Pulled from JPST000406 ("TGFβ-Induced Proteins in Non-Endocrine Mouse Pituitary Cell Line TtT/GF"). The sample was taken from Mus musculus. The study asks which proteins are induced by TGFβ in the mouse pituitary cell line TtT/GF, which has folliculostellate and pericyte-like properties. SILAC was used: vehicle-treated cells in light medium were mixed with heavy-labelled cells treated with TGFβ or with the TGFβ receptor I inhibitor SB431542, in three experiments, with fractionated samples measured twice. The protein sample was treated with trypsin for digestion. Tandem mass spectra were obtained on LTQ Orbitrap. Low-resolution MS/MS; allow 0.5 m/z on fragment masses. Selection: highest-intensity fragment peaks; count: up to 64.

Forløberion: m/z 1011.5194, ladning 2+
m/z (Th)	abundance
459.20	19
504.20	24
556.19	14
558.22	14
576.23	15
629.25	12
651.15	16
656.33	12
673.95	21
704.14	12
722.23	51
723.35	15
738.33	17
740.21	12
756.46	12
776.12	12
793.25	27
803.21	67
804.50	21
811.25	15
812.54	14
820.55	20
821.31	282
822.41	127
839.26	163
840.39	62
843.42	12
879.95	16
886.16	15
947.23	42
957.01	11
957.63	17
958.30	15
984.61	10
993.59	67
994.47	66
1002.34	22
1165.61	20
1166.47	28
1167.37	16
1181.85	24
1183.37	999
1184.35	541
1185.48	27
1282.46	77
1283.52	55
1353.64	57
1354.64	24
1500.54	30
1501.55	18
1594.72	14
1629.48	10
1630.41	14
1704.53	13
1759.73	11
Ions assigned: y10 1183.37 | y11 +V 1282.46 | y12 +A 1353.64 | y13 +F 1500.54 | b7 839.26 | y10-H2O 1165.61 | y10-NH3 1166.47 | b4-H2O 504.20 | b6-H2O 722.23 | b7-H2O 821.31 | p-H2O 2+ 1002.34 | b6-H2O isotope 723.35 | b7-H2O isotope 822.41 | b7 isotope 840.39 | y10-NH3 isotope 1167.37 | y10 isotope 1184.35 | y11 isotope 1283.52 | y12 isotope 1354.64 | y13 isotope 1501.55
Hits:
- EK(+6.02)EEFAVPENSTVQQFK(+6.02) (very strong)
Mods: a heavy SILAC label on K2 and a heavy SILAC label on K17; Theoretical neutral mass: 2021.0144 Da; Explained intensity: 78%; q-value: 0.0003; Precursor neutral mass: 2021.024 Da; Residues the ladder does not order: E1-E4, P8-K17